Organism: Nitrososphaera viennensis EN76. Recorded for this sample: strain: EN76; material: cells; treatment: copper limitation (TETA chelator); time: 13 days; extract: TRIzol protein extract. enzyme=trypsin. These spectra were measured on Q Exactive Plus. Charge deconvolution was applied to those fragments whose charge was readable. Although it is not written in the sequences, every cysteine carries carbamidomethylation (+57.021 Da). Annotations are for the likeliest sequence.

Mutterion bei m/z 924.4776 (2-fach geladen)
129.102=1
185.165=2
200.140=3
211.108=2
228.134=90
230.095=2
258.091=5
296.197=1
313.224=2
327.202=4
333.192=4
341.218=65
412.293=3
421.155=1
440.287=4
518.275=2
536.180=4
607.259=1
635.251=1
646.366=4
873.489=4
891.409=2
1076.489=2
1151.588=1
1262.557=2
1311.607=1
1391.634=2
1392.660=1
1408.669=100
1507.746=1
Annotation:
ion	m/z
y11	1408.669
b2	228.134
b3	341.218
int PC	258.091
y7	873.489
int PCYD	536.180
y5	646.366
y2	333.192
b4	440.287
int NIV	327.202
a4	412.293
a2	200.140
y11-NH3	1391.634
a3	313.224
b2-NH3	211.108
y4	518.275
int PC-CO	230.095
int PCYDV	635.251
y1-H2O	129.102
y10	1311.607
y12	1507.746
y9	1151.588
int PCY	421.155
Assignment: INIVPCYDVQKGQWK (confidence 99%)
PTMs: only the fixed ones
Formula: C84H130N22O23S
Calculated monoisotopic mass: 1846.9400 Da
Mass error: +0.4 ppm
Share of listed intensity explained: 96%
Backbone bonds with an ion: 9 of 14
Source protein: CCA-adding enzyme (cca, A0A060HNR9)
Position in protein: 120-134
Protein's organism: Nitrososphaera viennensis
Measured neutral mass: 1846.941 Da